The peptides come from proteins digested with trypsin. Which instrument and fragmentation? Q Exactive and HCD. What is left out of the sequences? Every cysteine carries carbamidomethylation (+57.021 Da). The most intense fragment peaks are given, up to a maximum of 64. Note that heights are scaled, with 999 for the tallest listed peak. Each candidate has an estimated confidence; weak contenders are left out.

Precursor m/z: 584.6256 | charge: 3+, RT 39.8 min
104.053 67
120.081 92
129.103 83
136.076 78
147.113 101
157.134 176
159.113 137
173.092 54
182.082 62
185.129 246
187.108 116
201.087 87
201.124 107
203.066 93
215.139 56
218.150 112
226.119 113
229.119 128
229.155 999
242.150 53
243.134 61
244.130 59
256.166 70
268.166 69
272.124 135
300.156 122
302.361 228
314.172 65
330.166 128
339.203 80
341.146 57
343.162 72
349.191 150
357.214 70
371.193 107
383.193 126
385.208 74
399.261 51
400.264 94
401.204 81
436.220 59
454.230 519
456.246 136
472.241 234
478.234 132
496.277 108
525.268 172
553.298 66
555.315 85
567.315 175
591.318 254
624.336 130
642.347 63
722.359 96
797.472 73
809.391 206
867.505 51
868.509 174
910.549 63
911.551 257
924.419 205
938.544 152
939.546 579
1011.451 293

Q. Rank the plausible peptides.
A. LAEAAVSVSDSMLEMAK
Confidence in the match: 99%

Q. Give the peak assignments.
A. 104.05 imm. M, 129.10 y1-H2O+, 147.11 y1+, 157.13 a2+, 185.13 b2+, 201.12 y2-NH3+, 218.15 y2+, 242.15 internal AAV, 272.12 internal AEA, 314.17 b3+, 343.16 internal AEAA, 349.19 y3+, 357.21 a4+, 371.19 internal EAAV, 385.21 b4+, 456.25 b5+, 478.23 y4+, 555.32 b6+, 591.32 y5+, 624.34 b7-H2O+, 642.35 b7+, 722.36 y6+, 809.39 y7+, 924.42 y8+, 1011.45 y9+